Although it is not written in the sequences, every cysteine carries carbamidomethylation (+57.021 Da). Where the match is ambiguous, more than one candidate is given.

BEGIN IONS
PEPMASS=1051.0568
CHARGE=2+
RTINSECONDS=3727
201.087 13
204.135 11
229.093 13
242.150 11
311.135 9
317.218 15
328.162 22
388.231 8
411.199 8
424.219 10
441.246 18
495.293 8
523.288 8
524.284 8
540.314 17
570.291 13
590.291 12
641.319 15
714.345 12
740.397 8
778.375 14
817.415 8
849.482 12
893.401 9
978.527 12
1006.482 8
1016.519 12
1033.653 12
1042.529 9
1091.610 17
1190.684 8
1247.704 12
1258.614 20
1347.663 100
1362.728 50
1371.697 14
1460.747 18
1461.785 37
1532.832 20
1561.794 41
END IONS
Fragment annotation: 590.291 y4; 778.375 y6 +ST; 893.401 y7 +D; 1006.482 y8 +L; 1347.663 y11 +PLM; 1460.747 y12 +L; 1561.794 y13 +T; 441.246 b4; 540.314 b5 +V; 424.219 b4-NH3; 523.288 b5-NH3; 229.093 int. NN; 328.162 int. VNN
Top hit: LVNNVTLPLMLDSTEWQK (confidence 0.90)
Mods: none; Formula: C94H153N23O29S; Calculated mass: 2100.0925 Da; Intensity explained: 43%; From protein: Methionine synthase (metH, Q55786); Location: 404-421; Measured neutral mass: 2100.099 Da

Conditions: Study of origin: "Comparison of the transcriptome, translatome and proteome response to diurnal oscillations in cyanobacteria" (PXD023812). Organism of origin: Synechocystis sp. PCC 6803 substr. GT-I. The sample: strain: PCC 6803 substrain GT-I; material: cells; medium: BG-11; setting: turbidostat photobioreactor, artificial day-night light regime, 7% CO2. The enzyme used for digestion was trypsin. Recorded with HCD fragmentation (instrument: Q Exactive HF).